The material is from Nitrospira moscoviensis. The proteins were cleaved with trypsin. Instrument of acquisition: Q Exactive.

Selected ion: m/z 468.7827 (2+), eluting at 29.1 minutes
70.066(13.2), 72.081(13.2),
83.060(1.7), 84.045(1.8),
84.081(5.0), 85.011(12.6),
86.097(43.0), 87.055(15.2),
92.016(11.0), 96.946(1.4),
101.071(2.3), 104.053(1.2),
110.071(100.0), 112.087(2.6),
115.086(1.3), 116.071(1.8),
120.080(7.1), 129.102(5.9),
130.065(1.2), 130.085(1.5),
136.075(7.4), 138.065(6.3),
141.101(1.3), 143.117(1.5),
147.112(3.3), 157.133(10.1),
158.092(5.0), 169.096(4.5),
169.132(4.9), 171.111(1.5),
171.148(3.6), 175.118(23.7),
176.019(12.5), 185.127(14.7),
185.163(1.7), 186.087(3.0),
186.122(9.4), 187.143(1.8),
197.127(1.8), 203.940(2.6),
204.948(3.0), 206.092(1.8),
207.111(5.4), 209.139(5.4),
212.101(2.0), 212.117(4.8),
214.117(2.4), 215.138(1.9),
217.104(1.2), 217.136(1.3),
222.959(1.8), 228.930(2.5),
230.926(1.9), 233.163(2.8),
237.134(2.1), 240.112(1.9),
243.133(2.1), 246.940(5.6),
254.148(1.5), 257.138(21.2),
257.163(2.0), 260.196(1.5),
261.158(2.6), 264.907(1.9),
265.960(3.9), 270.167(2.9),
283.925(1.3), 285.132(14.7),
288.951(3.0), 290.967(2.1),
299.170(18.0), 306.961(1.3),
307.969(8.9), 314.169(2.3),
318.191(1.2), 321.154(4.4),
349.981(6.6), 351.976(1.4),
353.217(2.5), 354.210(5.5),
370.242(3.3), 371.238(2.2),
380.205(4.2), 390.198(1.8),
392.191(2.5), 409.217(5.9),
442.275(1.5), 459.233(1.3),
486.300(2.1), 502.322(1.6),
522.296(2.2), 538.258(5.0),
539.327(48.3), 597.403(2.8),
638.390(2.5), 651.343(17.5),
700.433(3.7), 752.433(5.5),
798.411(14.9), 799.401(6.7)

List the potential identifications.
#1 LANVPAPVR [very high]

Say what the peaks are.
175.118 y1; 371.238 y3; 442.275 y4; 539.327 y5; 270.167 y5^2; 638.390 y6; 752.433 y7; 185.127 b2; 299.170 b3; 158.092 y1-NH3; 257.163 y2-NH3; 354.210 y3-NH3; 522.296 y5-NH3; 157.133 a2; 70.066 Imm-P; 72.081 Imm-V; 86.097 Imm-L/I; 87.055 Imm-N; 112.087 Imm-R-NH3
Likely also present: HFLEAYR (2+, m/z 468.24): 285.132 b2; 409.217 y3; 538.258 y4; 651.343 y5; 798.411 y6